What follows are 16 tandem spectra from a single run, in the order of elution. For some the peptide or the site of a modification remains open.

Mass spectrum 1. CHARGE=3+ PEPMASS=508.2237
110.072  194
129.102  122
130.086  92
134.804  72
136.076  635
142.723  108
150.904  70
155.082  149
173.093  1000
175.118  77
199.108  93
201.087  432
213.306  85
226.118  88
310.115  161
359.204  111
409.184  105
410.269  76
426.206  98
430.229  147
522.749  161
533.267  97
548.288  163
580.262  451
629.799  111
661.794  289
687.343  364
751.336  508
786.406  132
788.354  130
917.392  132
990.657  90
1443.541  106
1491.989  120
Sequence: unknown

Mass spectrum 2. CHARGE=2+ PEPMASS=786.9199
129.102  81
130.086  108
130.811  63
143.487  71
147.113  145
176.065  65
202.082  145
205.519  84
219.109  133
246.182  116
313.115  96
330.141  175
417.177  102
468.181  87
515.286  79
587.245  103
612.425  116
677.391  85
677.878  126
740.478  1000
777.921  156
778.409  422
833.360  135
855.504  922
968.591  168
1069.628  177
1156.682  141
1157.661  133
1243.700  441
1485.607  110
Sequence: no reliable match

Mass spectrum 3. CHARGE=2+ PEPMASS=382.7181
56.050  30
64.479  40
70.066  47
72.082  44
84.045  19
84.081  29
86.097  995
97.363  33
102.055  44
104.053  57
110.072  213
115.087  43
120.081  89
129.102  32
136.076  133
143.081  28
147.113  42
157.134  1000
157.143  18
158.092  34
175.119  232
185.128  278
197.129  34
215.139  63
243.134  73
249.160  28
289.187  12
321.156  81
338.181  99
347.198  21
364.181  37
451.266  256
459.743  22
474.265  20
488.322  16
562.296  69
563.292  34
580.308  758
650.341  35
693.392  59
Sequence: none found

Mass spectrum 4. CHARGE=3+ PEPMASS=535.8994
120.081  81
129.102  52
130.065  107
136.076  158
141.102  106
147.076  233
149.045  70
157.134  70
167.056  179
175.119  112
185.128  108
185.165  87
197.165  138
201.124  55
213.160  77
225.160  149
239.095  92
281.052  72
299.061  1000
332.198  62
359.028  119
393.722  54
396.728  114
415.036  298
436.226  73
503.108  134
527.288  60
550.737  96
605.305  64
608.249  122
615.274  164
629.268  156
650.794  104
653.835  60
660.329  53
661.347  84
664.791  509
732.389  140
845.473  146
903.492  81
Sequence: LDGQDNHHGPWAMAG (tentative)
Peaks accounted for:
mz,ion
664.791,b12++
147.076,y2
629.268,b11++
201.124,a2

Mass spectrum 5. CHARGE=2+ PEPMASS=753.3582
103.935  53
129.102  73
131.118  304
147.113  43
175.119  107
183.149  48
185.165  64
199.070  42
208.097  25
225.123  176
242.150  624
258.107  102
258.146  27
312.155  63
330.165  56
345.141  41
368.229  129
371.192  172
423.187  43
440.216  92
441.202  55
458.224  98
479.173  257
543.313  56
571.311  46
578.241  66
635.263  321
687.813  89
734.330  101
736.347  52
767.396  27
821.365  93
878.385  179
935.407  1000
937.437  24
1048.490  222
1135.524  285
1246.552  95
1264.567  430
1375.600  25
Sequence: no peptide assigned

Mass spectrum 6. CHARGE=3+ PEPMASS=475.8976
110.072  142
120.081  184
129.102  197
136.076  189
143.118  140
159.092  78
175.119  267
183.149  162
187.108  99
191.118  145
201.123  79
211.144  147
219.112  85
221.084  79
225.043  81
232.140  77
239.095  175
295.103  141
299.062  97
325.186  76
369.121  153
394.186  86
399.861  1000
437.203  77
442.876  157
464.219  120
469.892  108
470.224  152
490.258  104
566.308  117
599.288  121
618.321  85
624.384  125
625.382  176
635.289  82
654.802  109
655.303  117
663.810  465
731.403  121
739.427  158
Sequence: no reliable match

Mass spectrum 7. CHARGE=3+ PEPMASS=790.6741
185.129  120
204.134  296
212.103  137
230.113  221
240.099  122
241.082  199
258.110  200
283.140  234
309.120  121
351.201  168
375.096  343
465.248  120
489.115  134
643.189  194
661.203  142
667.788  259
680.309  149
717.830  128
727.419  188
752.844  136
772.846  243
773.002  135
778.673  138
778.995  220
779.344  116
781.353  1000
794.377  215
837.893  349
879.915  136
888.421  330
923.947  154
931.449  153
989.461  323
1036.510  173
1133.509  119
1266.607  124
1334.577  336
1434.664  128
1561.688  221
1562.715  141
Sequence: no reliable match

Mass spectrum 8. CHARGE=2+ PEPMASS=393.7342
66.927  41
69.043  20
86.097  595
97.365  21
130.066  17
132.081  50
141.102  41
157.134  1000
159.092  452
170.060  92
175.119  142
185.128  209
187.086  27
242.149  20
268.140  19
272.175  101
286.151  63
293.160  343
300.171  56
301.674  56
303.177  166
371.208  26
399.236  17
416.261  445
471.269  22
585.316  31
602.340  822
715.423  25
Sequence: ALGAWLR (tentative)
Peaks accounted for:
mz,ion
157.134,a2
602.340,y5
86.097,imm. L/I
159.092,imm. W
293.160,y5-NH3++
185.128,b2
175.119,y1
272.175,int. WL-CO
301.674,y5++
300.171,int. WL
585.316,y5-NH3
371.208,int. AWL
715.423,y6
242.149,b3

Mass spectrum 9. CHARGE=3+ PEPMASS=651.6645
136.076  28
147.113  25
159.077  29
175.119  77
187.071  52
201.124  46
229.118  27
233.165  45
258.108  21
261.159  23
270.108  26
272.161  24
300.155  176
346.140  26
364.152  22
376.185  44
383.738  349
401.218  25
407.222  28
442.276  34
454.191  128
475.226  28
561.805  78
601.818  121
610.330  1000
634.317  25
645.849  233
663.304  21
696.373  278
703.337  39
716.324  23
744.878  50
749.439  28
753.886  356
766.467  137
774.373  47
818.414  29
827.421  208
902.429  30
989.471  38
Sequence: unassigned

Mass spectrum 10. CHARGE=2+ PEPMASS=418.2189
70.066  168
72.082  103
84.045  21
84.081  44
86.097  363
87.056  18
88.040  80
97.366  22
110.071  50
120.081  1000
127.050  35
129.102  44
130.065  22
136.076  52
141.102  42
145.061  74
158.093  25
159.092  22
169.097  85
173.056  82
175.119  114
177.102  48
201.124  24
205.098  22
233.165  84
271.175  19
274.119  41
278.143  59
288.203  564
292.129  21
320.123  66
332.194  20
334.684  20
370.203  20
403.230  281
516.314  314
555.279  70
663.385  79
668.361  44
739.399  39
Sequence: unassigned

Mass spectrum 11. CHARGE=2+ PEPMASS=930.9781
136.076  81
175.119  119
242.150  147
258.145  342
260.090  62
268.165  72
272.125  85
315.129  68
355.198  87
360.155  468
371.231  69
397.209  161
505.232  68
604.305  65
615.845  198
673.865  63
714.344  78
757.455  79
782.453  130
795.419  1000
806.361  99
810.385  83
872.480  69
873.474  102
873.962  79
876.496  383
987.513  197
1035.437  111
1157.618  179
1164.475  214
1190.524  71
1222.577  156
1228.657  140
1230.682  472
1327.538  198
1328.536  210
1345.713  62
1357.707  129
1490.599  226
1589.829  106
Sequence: no confident match
Seems to contain ions of: TGVIYYENDSDVNESR [z=2] - y1 175.119, b3 258.145, b4 371.231, y4 505.232, y5 604.305, y7 806.361, y9 1035.437, y10 1164.475, y11 1327.538, y12 1490.599

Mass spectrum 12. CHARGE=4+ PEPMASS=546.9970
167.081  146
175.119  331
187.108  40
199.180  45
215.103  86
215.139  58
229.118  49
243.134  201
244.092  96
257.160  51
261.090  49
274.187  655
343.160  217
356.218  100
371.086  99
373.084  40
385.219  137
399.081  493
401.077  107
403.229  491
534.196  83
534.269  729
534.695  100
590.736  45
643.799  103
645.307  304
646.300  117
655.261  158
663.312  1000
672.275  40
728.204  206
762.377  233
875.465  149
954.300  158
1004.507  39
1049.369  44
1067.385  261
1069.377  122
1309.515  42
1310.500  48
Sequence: no confident match

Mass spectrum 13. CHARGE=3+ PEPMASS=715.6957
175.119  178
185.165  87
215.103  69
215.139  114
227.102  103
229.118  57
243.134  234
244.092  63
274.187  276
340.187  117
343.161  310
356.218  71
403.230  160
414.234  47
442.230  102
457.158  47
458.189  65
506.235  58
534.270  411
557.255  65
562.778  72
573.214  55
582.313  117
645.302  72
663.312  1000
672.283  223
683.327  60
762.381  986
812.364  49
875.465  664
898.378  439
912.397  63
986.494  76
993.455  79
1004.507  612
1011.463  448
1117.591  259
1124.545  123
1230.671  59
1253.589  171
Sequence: none found

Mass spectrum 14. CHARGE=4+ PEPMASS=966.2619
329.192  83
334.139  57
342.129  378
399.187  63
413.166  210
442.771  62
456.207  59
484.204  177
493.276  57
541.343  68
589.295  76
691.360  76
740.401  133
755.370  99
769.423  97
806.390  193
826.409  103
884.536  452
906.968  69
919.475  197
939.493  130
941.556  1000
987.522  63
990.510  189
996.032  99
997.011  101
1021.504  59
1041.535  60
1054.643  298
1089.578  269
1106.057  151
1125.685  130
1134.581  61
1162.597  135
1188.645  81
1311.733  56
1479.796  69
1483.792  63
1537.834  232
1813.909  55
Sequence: none found

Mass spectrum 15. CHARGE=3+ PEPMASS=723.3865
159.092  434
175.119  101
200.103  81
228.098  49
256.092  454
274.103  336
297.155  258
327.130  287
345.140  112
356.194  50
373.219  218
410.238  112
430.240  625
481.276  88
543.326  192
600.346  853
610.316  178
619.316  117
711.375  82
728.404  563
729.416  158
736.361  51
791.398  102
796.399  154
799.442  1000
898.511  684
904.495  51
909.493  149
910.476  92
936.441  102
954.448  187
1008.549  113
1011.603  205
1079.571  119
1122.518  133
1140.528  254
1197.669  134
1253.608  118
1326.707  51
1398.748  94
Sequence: unidentified

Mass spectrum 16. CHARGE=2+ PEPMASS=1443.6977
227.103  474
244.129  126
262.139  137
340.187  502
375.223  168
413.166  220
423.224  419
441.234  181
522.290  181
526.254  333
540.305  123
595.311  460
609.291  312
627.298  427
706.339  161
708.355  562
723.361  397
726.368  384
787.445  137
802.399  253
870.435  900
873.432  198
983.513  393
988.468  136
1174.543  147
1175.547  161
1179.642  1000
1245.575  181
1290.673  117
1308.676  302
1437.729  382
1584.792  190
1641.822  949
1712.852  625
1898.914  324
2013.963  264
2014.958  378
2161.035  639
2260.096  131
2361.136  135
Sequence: unknown

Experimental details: Source organism: Paracoccus denitrificans SD1. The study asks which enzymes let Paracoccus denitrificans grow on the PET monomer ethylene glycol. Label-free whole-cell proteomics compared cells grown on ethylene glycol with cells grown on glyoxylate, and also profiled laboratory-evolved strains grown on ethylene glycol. The sample: material: cells. Digested with trypsin. Acquired on Orbitrap Exploris 480 with HCD.